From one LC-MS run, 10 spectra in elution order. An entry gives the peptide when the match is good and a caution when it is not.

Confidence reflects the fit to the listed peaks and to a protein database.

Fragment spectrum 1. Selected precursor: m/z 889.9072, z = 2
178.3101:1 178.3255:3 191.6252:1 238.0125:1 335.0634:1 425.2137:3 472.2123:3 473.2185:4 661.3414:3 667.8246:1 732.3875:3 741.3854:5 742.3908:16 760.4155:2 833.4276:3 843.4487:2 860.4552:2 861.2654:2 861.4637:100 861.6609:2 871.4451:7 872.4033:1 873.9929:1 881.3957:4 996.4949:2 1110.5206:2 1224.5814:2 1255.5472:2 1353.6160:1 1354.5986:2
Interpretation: (pyro)-QSVQENNYTAHVYSR [0.90]
Theoretical neutral mass: 1777.8020 Da
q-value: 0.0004
Assignments:
m/z 425.21: y3
m/z 661.34: y5
m/z 732.39: y6
m/z 833.43: y7
m/z 881.40: p-NH3 2+
m/z 996.49: y8
m/z 1110.52: y9
m/z 1224.58: y10
m/z 1255.55: b11
m/z 1353.62: y11
m/z 1354.60: b12

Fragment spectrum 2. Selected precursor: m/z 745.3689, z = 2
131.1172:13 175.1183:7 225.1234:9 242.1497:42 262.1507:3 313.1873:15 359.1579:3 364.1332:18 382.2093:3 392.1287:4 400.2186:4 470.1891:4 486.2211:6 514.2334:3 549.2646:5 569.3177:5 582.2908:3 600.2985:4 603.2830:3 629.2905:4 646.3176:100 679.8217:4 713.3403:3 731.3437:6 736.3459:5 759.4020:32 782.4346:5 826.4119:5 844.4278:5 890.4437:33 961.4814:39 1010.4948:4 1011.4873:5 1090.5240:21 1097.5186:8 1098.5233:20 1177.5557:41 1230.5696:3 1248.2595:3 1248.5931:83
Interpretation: LQASEAMLPGSTER [0.99]
Theoretical neutral mass: 1488.7242 Da
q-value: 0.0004
Assignments:
m/z 175.12: y1
m/z 225.12: b2-NH3
m/z 242.15: b2
m/z 313.19: b3
m/z 359.16: int. ASEA
m/z 382.21: b4-H2O
m/z 400.22: b4
m/z 549.26: y5
m/z 582.29: b6-H2O
m/z 600.30: b6
m/z 629.29: y6-NH3
m/z 646.32: y6
m/z 679.82: y13-H2O 2+
m/z 731.34: b7
m/z 759.40: y7
m/z 826.41: b8-H2O
m/z 844.43: b8
m/z 890.44: y8
m/z 961.48: y9
m/z 1090.52: y10
m/z 1177.56: y11
m/z 1248.59: y12

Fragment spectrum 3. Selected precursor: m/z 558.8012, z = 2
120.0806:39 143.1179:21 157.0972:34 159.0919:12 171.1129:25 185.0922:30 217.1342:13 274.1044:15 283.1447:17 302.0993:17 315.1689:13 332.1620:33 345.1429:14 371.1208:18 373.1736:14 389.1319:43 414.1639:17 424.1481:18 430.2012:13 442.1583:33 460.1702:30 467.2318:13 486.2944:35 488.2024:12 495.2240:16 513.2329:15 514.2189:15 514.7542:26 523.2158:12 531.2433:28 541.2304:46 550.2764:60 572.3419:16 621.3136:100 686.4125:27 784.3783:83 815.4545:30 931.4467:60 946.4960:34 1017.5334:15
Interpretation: VAMETVPELK [0.99]
Theoretical neutral mass: 1115.5896 Da
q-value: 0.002
Assignments:
m/z 143.12: a2
m/z 171.11: b2
m/z 486.29: y4
m/z 686.41: y6
m/z 815.45: y7
m/z 946.50: y8
m/z 1017.53: y9

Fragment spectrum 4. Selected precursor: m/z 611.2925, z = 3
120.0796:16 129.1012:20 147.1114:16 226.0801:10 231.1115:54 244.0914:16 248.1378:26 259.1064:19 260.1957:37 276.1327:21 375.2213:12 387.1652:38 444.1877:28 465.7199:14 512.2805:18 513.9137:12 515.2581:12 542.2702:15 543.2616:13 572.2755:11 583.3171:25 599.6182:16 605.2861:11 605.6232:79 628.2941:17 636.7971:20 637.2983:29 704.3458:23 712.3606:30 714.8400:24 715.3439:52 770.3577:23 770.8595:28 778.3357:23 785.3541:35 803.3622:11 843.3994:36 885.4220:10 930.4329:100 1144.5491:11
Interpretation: QFQGVENVSMEAHDLK [0.99]
Theoretical neutral mass: 1830.8570 Da
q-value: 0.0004
Assignments:
m/z 120.08: imm(F)
m/z 129.10: y1-H2O
m/z 147.11: y1
m/z 226.08: int. EN-H2O
m/z 244.09: int. EN
m/z 248.14: a2
m/z 259.11: b2-NH3
m/z 260.20: y2
m/z 276.13: b2
m/z 375.22: y3
m/z 387.17: b3-NH3
m/z 444.19: b4-NH3
m/z 465.72: y8 2+
m/z 512.28: y4
m/z 515.26: y9 2+
m/z 542.27: b5-H2O
m/z 572.28: y10 2+
m/z 583.32: y5
m/z 605.29: p-H2O 3+
m/z 636.80: y11 2+
m/z 637.30: y11 2+ 13C
m/z 712.36: y6
m/z 714.84: y13 2+
m/z 770.36: y14-NH3 2+
m/z 770.86: y14-NH3 2+ 13C
m/z 785.35: b7-H2O
m/z 803.36: b7
m/z 843.40: y7
m/z 930.43: y8

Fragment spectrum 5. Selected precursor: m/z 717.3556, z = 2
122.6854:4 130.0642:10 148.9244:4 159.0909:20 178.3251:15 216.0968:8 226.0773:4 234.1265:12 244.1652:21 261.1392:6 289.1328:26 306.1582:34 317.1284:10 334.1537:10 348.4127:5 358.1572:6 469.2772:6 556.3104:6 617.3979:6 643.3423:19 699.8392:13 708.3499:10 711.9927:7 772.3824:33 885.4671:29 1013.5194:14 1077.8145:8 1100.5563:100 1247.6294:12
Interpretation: WFSQLESSGPAPK [0.99]
Theoretical neutral mass: 1432.6987 Da
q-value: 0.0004
Assignments:
m/z 159.09: imm(W)
m/z 216.10: int. SQ
m/z 244.17: y2
m/z 306.16: a2
m/z 334.15: b2
m/z 469.28: y5
m/z 556.31: y6
m/z 643.34: y7
m/z 708.35: p-H2O 2+
m/z 772.38: y8
m/z 885.47: y9
m/z 1013.52: y10
m/z 1100.56: y11
m/z 1247.63: y12

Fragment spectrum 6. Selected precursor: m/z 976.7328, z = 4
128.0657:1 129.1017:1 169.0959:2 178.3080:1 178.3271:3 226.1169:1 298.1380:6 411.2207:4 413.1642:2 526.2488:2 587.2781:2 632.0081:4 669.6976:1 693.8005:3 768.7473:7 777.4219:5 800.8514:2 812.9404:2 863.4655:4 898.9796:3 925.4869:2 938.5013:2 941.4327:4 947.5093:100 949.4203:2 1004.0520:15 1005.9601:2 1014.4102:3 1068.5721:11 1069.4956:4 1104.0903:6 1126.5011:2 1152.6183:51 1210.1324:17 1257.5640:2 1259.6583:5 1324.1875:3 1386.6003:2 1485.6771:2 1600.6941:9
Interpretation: GASENKPQEQGMEVDPAELPATAPQASTSVSTPAPVRR [0.90]
Theoretical neutral mass: 3902.9069 Da
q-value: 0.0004
From protein: HECT-type E3 ubiquitin transferase (FGENESH: predicted gene_6.181, A0A0K3CEP6)
Organism: Rhodotorula toruloides
Assignments:
m/z 169.10: int. PA
m/z 226.12: int. PQ
m/z 298.14: int. PAE
m/z 411.22: int. PAEL
m/z 413.16: int. DPAE
m/z 526.25: b10-H2O 2+
m/z 587.28: b6
m/z 632.01: y19 3+
m/z 669.70: y20 3+
m/z 693.80: b13 2+
m/z 768.75: y23 3+
m/z 777.42: y15 2+
m/z 800.85: b15 2+
m/z 812.94: y16 2+
m/z 863.47: y17 2+
m/z 898.98: y18 2+
m/z 938.50: y19-H2O 2+
m/z 941.43: b9
m/z 947.51: y19 2+
m/z 949.42: b18 2+
m/z 1004.05: y20 2+
m/z 1005.96: b19 2+
m/z 1068.57: y21 2+
m/z 1069.50: b10
m/z 1104.09: y22 2+
m/z 1126.50: b11
m/z 1152.62: y23 2+
m/z 1210.13: y24 2+
m/z 1257.56: b12
m/z 1259.66: y25 2+
m/z 1324.19: y26 2+
m/z 1386.60: b13
m/z 1485.68: b14
m/z 1600.69: b15

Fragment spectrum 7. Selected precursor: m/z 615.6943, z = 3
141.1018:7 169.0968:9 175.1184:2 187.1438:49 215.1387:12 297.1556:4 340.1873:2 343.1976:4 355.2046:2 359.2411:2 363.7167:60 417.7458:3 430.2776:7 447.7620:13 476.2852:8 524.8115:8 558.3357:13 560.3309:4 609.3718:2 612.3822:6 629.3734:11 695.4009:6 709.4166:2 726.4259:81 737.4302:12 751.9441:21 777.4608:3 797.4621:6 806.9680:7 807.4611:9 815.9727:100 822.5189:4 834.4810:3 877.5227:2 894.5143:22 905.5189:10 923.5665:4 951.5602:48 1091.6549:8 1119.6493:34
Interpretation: TIQLRPLEPAPAQALAR [0.99]
Theoretical neutral mass: 1844.0632 Da
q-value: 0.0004
Assignments:
m/z 141.10: int. PA-CO
m/z 169.10: int. PA
m/z 175.12: y1
m/z 187.14: a2
m/z 215.14: b2
m/z 297.16: int. PAQ
m/z 340.19: int. PLE
m/z 343.20: b3
m/z 355.20: y7-NH3 2+
m/z 359.24: y3
m/z 363.72: y7 2+
m/z 430.28: y4
m/z 447.76: y9 2+
m/z 476.29: b8 2+
m/z 524.81: b9 2+
m/z 558.34: y5
m/z 560.33: b10 2+
m/z 612.38: b5
m/z 629.37: y6
m/z 695.40: y13 2+
m/z 726.43: y7
m/z 751.94: y14 2+
m/z 797.46: y8
m/z 806.97: y15-H2O 2+
m/z 807.46: y15-NH3 2+
m/z 815.97: y15 2+
m/z 822.52: b7
m/z 894.51: y9
m/z 923.57: a8
m/z 951.56: b8
m/z 1091.65: a10
m/z 1119.65: b10

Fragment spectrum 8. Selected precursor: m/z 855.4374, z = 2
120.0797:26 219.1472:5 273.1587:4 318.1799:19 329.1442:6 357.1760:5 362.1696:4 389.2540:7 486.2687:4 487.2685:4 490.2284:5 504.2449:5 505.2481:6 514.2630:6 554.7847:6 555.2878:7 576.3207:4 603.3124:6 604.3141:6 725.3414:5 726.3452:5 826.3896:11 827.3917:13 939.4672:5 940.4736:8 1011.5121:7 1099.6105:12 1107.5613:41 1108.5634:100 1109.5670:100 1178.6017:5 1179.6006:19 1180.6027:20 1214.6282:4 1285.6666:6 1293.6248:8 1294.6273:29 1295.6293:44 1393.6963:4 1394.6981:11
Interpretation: LGFVDAPALTTSSSTSR [0.90]
Theoretical neutral mass: 1708.8632 Da
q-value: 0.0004
Assignments:
m/z 120.08: imm(F)
m/z 318.18: b3
m/z 362.17: int. FVD
m/z 514.26: b5-H2O
m/z 603.31: b6
m/z 725.34: y7
m/z 826.39: y8
m/z 939.47: y9
m/z 1107.56: y11
m/z 1178.60: y12
m/z 1293.62: y13

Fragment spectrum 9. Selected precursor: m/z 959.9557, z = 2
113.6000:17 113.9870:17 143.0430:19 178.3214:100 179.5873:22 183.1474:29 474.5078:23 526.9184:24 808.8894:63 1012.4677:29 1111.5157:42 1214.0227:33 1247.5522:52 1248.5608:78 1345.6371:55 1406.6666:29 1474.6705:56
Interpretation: YPLAESFVEYATSQGEK [0.90]
Theoretical neutral mass: 1917.8996 Da
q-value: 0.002
From protein: Defective in cullin neddylation protein (FGENESH: predicted gene_7.364, A0A0K3CGL8)
Organism: Rhodotorula toruloides
Assignments:
m/z 1012.47: y9
m/z 1111.52: y10
m/z 1345.64: y12
m/z 1474.67: y13

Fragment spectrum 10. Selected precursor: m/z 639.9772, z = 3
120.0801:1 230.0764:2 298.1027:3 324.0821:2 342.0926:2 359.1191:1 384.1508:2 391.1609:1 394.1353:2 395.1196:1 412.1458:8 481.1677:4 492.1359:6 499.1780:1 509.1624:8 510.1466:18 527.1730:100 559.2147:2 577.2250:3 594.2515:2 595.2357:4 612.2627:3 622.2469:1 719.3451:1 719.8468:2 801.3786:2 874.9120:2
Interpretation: GLFYFDSSYRPC(nem)PLK [0.60]
Assignments:
m/z 120.08: imm(F)
m/z 719.35: y11 2+
m/z 719.85: y11 2+ 13C

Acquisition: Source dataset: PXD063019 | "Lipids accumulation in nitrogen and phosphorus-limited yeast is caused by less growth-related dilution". Organisms in this study: Yarrowia lipolytica and Rhodotorula toruloides. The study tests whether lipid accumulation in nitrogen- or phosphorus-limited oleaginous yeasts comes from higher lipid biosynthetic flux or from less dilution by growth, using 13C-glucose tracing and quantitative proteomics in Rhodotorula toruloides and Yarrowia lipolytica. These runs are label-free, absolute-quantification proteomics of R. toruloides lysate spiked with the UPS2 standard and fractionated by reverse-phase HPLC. Experimental condition: strain: IFO0880; material: cells; method: label-free data-dependent acquisition, Orbitrap Fusion Lumos. Protease for the digest: trypsin. Dissociation method: HCD.